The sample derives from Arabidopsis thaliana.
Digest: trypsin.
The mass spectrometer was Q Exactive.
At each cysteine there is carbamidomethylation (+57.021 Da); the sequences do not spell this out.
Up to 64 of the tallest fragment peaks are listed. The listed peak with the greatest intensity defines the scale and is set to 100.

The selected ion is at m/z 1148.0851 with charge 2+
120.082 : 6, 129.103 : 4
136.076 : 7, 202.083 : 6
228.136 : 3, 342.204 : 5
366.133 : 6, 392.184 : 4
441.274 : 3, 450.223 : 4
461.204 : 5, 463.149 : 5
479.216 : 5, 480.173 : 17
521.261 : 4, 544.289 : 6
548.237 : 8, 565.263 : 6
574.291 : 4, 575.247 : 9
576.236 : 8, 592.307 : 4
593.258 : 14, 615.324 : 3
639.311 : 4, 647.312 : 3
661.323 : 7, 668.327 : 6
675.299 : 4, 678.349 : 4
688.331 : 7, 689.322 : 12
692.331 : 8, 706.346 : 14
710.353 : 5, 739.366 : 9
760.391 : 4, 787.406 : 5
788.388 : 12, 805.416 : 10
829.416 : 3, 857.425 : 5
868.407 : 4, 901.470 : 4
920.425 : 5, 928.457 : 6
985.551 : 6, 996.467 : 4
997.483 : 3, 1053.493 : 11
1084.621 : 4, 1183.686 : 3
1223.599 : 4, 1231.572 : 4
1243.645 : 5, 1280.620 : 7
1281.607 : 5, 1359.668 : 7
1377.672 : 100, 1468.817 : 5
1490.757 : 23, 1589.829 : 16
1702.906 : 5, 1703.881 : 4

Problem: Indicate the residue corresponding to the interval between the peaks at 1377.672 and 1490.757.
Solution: The match is leucine or isoleucine (L/I): gap 113.085, residue mass 113.084.

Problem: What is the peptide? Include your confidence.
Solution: NSYDLIVLPGGLGGAEAFASSEK
Probability correct: 99%

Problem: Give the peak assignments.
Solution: 120.082 is imm(F), 129.103 is y1-H2O, 136.076 is imm(Y), 202.083 is b2, 228.136 is int(GGL), 342.204 is int(DLI), 366.133 is int(SYD), 392.184 is int(YDL), 441.274 is int(DLIV), 450.223 is y4, 463.149 is b4-NH3, 479.216 is int(SYDL), 480.173 is b4, 521.261 is y5, 565.263 is a5, 575.247 is b5-H2O, 576.236 is b5-NH3, 593.258 is b5, 668.327 is y6, 678.349 is a6, 688.331 is b6-H2O, 689.322 is b6-NH3, 706.346 is b6, 739.366 is y7, 787.406 is b7-H2O, 788.388 is b7-NH3, 805.416 is b7, 868.407 is y8, 901.470 is b8-NH3, 996.467 is y10, 1053.493 is y11, 1223.599 is y13, 1280.620 is y14, 1359.668 is y15-H2O, 1377.672 is y15, 1490.757 is y16, 1589.829 is y17, 1702.906 is y18

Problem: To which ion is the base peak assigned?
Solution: That peak, m/z 1377.672, is y15: the last 15 residues (PGGLGGAEAFASSEK), charge 1+.

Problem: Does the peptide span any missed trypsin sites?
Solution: Missed cleavages: none.

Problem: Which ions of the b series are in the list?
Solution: b2, b4, b5, b6 and b7.

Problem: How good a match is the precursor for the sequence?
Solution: +5.5 ppm, based on a calculated m/z of 1148.0788.